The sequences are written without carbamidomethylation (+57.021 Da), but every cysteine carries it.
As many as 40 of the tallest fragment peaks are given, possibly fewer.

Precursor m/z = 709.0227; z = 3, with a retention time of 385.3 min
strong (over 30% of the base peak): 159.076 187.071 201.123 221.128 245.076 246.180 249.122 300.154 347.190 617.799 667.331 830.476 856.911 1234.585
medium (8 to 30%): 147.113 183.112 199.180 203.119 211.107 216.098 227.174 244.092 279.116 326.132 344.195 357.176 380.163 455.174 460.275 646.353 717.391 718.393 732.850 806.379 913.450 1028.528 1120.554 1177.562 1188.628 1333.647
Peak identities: 147.113 y1, 246.180 y2, 1120.554 y9, 1177.562 y10, 1234.585 y11, 617.799 y11++, 1333.647 y12, 667.331 y12++, 732.850 y13++, 806.379 y14++, 856.911 y15++, 913.450 y16++, 187.071 b2, 300.154 b3, 159.076 a2, 199.180 int. LL-CO, 221.128 int. TF-CO, 227.174 int. LL, 245.076 int. DE, 249.122 int. TF, 279.116 int. FM, 380.163 int. TFM
Possible identities: {"DALLTFMVGGPEEKFDEVK": "near certain, 99%"}
Elemental formula: C96H149N21O31S
Calculated mass: 2124.0449 Da
Bond coverage: 11 of 18
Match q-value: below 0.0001
From protein: 3-hydroxyisobutyrate dehydrogenase, mitochondrial (TRIADDRAFT_50898, B3S8J7)

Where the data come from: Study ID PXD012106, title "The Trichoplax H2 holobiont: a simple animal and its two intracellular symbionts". Sample origin: Trichoplax sp. H2. Sample details: material: whole animals. Digested with trypsin. Acquisition details: instrument Q Exactive, fragmentation HCD.